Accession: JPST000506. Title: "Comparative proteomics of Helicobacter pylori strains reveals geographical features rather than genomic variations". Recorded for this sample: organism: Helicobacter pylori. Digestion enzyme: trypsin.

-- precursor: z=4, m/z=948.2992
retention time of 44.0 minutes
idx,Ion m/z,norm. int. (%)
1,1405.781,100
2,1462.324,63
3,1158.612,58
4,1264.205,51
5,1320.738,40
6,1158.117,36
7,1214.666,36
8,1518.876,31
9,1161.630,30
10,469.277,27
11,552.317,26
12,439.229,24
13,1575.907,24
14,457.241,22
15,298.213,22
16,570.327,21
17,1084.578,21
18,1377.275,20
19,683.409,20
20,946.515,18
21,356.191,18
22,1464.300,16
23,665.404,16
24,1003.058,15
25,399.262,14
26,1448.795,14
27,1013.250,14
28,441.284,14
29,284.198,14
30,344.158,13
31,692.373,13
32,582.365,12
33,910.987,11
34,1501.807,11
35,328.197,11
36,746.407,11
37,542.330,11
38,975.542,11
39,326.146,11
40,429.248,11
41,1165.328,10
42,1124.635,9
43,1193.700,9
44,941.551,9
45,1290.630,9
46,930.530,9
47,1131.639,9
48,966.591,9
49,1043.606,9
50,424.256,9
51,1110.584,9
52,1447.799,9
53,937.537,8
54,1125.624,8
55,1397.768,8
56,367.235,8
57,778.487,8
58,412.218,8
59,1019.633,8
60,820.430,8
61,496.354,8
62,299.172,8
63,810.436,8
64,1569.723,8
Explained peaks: 692.37 (y6), 820.43 (y7), 1161.63 (y10), 1501.81 (y13), 910.99 (y15^2), 946.52 (y16^2), 1003.06 (y17^2), 1084.58 (y18^2), 1158.12 (y19^2), 1214.67 (y20^2), 1264.21 (y21^2), 1320.74 (y22^2), 1377.28 (y23^2), 1405.78 (y24^2), 937.54 (y24^3), 1462.32 (y25^2), 1518.88 (y26^2), 298.21 (b3), 399.26 (b4), 570.33 (b7), 1193.70 (b23^2), 552.32 (b7-18), 1019.63 (b12-18), 542.33 (a7), 284.20 (internal-LLG), 299.17 (internal-LQG), 1158.61 (y19^2 13C)
First choice: AILTGGGALLLGLIVLFYLAYRPKDEVLQGFLEAR (confidence 95%)
Modifications: none
Elemental formula: C180H289N43O46
Precursor error: +2.1 ppm
Share of listed intensity explained: 61%
Backbone bonds with an ion: 20 of 34
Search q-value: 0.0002
Protein: Biotin/lipoyl-binding protein (HK440_00205, A0AAE7ATN9)
Residues: 7-41
Protein's organism: Helicobacter pylori
Observed mass: 3789.168 Da
Order not shown by the fragments: A1-L3, A8-L9, Y21-R22, K24-D25, E26-L28, G30-R35